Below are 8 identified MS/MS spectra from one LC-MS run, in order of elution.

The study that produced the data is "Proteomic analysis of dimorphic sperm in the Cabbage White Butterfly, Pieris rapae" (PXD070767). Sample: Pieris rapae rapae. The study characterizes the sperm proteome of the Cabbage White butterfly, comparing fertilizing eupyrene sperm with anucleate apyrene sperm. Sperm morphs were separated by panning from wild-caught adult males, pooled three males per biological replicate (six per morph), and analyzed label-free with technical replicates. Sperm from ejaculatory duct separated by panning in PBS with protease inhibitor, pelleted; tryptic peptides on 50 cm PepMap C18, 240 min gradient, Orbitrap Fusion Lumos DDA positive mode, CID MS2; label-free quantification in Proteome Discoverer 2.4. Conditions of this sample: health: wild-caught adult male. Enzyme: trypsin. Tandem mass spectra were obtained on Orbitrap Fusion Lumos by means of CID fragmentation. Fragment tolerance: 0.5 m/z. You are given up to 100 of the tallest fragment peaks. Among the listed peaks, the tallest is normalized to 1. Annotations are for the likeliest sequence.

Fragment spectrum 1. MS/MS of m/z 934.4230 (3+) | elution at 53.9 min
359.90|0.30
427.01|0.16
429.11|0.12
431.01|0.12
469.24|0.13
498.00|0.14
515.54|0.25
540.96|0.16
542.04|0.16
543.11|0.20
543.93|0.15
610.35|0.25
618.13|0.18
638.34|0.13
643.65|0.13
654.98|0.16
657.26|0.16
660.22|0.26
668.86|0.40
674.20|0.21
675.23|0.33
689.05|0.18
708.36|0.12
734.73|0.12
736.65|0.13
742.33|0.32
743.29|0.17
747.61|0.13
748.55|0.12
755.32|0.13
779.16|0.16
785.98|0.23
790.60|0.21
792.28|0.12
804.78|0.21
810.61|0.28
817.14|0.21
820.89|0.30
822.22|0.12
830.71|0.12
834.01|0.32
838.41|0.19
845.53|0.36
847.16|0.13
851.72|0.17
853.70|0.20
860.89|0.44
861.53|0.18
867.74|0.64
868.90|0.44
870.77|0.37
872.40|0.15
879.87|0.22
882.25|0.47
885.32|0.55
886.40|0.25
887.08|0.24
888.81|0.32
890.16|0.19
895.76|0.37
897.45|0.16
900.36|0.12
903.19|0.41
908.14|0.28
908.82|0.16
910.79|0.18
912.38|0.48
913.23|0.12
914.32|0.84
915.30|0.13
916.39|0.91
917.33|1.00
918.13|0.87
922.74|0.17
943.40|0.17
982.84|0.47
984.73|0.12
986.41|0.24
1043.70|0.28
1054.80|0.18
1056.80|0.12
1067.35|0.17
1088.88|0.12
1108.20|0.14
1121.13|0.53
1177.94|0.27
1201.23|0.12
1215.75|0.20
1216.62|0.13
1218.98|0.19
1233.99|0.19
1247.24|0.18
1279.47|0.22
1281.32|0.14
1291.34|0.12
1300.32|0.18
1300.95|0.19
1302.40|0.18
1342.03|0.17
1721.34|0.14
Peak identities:
  429.11 b4-H2O
  469.24 y4-H2O
  610.35 y10++
  660.22 y11++
  742.33 b12++
  747.61 y18+++
  785.98 y19+++
  792.28 b13++
  838.41 b7
  860.89 y14++
  982.84 y16++
  1177.94 y19++
  1215.75 b20++
  1279.47 b21++
  1300.32 y21++
Plausible peptides:
1. TTDEDFEENC[+57.0215]NKVENNYIVDKPK (confident, 99%)

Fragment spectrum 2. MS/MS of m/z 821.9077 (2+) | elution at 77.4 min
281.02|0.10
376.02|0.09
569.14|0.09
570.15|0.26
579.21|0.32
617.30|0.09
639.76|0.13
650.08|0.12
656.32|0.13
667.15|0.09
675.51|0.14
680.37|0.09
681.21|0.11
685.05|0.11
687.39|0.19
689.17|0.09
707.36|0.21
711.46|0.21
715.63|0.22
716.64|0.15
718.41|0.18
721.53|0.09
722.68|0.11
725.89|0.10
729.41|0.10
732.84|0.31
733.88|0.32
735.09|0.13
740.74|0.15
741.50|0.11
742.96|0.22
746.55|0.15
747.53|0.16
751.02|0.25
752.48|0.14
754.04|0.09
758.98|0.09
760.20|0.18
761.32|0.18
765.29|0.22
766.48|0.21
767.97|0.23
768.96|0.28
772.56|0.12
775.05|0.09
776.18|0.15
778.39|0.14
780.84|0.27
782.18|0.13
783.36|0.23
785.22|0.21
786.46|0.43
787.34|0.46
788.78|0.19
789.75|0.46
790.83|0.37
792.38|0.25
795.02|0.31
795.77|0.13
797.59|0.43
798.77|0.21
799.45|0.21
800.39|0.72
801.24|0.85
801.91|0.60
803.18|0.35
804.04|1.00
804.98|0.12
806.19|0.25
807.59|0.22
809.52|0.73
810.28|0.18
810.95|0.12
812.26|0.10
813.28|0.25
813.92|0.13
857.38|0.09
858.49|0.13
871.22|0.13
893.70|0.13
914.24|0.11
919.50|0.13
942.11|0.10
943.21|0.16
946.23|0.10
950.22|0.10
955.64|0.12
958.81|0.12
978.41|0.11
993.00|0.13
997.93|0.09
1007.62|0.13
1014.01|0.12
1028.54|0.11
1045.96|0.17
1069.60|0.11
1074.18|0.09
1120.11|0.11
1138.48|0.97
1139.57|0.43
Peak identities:
  376.02 b3
  579.21 y4
  650.08 y5
  1138.48 y9
  1139.57 y9 isotope
Plausible peptides:
1. LVYEPVEYAQEFR (fairly confident, 90%)

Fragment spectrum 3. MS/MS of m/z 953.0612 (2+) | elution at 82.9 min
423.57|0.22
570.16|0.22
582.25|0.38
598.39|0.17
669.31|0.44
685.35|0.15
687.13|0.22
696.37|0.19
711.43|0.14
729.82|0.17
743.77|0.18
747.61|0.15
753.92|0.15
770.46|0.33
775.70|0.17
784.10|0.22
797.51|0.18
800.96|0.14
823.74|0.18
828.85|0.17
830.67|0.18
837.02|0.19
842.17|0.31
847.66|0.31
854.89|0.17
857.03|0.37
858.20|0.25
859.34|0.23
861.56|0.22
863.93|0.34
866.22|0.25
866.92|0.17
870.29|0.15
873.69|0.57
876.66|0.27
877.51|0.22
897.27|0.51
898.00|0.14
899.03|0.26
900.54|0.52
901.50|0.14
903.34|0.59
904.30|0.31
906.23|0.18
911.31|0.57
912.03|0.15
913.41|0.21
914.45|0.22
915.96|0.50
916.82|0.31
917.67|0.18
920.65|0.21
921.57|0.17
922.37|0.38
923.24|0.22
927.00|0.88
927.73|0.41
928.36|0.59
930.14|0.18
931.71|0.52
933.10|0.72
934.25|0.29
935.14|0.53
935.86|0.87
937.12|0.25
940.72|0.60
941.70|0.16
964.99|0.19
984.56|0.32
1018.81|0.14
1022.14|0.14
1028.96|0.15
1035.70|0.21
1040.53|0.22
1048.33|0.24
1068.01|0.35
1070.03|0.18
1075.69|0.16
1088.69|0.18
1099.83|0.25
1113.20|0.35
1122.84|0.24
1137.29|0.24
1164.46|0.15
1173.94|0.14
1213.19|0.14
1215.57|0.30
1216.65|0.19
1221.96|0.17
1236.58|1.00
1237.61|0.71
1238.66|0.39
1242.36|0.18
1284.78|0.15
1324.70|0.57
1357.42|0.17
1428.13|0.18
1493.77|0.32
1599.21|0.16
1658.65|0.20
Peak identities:
  582.25 b7
  669.31 b8
  685.35 y7
  747.61 y16++
  870.29 y9
  927.73 y10
  1035.70 b12
  1040.53 y11
  1236.58 y13
  1237.61 y13 isotope
  1493.77 y16
Plausible peptides:
1. AVAVAGLSPVIGQGPAGLVTK (fairly confident, 90%)

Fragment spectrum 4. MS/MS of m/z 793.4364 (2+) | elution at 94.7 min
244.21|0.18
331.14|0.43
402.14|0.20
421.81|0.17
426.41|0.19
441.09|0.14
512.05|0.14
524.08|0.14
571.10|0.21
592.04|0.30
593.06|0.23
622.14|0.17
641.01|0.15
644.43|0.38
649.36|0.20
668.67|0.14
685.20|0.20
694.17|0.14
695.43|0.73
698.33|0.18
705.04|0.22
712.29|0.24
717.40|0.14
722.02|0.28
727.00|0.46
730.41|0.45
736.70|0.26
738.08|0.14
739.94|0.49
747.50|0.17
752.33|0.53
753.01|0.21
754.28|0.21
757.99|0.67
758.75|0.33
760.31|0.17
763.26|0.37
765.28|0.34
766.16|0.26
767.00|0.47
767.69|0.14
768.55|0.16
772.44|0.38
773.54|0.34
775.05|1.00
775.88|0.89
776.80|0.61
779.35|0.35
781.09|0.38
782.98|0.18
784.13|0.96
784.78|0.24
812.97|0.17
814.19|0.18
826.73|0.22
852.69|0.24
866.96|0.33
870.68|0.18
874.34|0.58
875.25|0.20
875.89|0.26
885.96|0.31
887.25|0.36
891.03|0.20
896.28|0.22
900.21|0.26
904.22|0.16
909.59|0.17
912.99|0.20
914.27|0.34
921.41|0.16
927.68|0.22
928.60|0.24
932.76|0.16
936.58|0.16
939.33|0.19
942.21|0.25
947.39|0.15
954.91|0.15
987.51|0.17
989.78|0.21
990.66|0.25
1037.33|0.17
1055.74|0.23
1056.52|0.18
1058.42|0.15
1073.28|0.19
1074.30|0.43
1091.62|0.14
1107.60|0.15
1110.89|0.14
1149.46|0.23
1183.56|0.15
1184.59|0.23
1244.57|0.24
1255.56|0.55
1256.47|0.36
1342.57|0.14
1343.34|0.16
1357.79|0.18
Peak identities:
  244.21 y2
  331.14 y3
  402.14 y4
  441.09 b4
  512.05 b5
  644.43 y6
  712.29 b7
  784.13 precursor-H2O++
  874.34 y8
  875.25 y8 isotope
  987.51 y9
  1074.30 y10
  1184.59 b11
  1244.57 y12
  1255.56 b12
  1256.47 b12 isotope
  1342.57 b13
  1357.79 y13
Plausible peptides:
1. DLIVASITELEASPK (confident, 99%)

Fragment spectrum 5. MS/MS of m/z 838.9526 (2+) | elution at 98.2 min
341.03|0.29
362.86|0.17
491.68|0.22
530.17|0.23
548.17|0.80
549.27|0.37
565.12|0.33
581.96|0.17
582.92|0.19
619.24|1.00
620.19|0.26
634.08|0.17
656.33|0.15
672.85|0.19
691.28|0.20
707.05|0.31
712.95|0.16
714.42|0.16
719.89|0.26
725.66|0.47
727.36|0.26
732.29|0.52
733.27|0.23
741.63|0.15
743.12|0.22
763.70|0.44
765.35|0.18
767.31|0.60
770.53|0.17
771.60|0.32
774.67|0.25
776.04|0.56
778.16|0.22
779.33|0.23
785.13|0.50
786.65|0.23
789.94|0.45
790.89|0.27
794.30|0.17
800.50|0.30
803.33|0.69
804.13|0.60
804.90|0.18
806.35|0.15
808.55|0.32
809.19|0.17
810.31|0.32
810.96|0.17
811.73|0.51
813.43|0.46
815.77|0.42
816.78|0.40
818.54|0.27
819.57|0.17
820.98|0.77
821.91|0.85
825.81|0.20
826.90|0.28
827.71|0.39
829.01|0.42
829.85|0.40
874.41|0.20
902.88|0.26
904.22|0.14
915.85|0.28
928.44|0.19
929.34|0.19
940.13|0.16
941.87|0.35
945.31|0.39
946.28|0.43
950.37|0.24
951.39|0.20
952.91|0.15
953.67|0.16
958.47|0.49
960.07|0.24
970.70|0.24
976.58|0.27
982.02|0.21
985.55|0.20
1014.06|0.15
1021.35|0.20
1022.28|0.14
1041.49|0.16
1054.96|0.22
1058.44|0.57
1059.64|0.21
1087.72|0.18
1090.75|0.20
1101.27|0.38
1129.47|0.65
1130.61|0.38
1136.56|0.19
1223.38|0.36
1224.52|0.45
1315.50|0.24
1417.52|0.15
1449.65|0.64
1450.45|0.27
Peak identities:
  341.03 b3
  530.17 y4-H2O
  548.17 y4
  549.27 y4 isotope
  619.24 y5
  620.19 y5 isotope
  656.33 b6
  727.36 b7
  732.29 y6
  733.27 y6 isotope
  803.33 y7
  874.41 b8
  928.44 b9-NH3
  945.31 b9
  950.37 y8
  1021.35 y9
  1022.28 y9 isotope
  1041.49 b10-NH3
  1058.44 b10
  1129.47 b11
  1130.61 b11 isotope
  1136.56 y10
  1223.38 y11
  1449.65 y13
  1450.45 y13 isotope
Plausible peptides:
1. VQLLSDAFALAWTNK (confident, 99%)

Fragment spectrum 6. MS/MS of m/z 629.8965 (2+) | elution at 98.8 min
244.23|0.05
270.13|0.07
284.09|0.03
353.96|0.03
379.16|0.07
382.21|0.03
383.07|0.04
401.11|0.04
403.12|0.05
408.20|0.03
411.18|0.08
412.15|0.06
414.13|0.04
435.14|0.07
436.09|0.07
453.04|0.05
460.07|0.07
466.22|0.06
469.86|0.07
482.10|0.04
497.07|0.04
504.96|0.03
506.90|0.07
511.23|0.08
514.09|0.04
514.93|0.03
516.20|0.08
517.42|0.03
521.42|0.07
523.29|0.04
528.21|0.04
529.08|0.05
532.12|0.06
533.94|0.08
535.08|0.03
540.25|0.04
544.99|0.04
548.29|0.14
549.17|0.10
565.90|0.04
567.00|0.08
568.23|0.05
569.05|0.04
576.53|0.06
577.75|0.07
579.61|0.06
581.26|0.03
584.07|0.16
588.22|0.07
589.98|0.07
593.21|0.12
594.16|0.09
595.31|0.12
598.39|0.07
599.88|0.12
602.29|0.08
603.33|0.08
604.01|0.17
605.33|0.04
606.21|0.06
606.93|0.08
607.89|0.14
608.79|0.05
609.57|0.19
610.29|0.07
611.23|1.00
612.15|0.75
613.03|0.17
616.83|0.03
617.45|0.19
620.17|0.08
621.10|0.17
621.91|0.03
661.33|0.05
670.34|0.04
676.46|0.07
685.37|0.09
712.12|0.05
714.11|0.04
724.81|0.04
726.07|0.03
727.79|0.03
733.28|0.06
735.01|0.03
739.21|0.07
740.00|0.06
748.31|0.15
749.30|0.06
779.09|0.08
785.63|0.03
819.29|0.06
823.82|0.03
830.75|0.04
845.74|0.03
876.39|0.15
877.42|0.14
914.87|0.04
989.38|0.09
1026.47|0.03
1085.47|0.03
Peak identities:
  383.07 b4
  435.14 y3
  511.23 b5
  548.29 y4
  581.26 b6-NH3
  621.10 precursor-H2O++
  661.33 y5
  748.31 y6
  749.30 y6 isotope
  876.39 y7
  989.38 y8
Plausible peptides:
1. VGILQSIIFIR (fairly confident, 90%)

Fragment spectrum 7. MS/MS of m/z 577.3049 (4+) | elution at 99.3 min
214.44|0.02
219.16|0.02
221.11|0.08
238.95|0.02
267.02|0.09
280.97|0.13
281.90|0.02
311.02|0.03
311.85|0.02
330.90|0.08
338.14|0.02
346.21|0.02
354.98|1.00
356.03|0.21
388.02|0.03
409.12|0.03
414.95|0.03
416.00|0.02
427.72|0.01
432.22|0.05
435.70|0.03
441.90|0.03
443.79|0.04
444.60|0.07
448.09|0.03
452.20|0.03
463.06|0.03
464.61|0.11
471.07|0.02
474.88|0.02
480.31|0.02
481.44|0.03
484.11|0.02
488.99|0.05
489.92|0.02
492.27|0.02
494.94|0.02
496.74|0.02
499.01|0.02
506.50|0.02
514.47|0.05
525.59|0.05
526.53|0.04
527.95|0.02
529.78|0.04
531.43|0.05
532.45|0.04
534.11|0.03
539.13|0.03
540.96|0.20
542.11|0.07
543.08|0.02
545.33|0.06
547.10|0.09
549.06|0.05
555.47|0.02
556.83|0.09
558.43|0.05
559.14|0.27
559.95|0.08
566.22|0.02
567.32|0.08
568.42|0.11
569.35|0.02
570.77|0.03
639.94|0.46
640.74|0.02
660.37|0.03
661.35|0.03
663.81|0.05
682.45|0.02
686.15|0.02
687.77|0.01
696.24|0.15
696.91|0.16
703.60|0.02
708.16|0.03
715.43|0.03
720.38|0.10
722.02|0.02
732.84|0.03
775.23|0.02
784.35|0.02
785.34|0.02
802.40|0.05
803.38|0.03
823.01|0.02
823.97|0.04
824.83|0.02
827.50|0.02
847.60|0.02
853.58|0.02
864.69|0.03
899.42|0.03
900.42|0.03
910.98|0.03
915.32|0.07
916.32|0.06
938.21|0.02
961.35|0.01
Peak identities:
  330.90 y5++
  432.22 y3
  464.61 y11+++
  547.10 y4
  639.94 y10++
  696.24 y11++
  720.38 y18+++
  802.40 b7
  803.38 b7 isotope
  915.32 b8
Plausible peptides:
1. FPDQLSNILEVFKDIDKER (confident, 99%)

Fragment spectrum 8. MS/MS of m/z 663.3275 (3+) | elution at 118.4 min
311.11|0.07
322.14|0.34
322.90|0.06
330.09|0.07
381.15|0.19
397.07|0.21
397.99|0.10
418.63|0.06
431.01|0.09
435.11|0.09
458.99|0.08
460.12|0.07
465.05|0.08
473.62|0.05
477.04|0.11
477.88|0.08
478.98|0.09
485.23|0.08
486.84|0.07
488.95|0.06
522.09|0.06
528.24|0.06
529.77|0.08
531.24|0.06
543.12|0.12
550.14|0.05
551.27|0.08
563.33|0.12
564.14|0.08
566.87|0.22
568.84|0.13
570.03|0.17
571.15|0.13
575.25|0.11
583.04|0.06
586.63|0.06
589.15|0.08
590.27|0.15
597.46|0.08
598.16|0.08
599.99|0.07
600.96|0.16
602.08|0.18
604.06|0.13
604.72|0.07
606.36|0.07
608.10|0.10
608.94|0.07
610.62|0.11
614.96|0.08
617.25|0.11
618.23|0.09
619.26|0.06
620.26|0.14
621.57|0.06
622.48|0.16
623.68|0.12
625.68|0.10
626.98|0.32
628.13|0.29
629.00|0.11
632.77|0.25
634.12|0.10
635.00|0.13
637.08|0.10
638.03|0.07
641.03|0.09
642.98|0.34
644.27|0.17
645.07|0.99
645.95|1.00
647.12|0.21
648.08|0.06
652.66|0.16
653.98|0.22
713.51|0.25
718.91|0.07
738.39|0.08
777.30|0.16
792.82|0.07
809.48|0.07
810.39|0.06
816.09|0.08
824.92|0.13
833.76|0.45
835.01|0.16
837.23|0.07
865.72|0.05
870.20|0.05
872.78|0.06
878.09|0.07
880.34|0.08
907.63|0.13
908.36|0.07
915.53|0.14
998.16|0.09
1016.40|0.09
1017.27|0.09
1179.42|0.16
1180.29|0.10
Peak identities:
  322.14 y2
  435.11 y3
  563.33 y4
  575.25 b6
  590.27 b12++
  644.27 y5-H2O
  645.95 b7
  647.12 b7 isotope
  713.51 b14++
  777.30 b15++
  809.48 y6
  833.76 b16++
  907.63 b17++
  915.53 y16++
  1016.40 b11
  1179.42 b12
  1180.29 b12 isotope
Plausible peptides:
1. SAATDEADALAYFVQLFR (confident, 99%)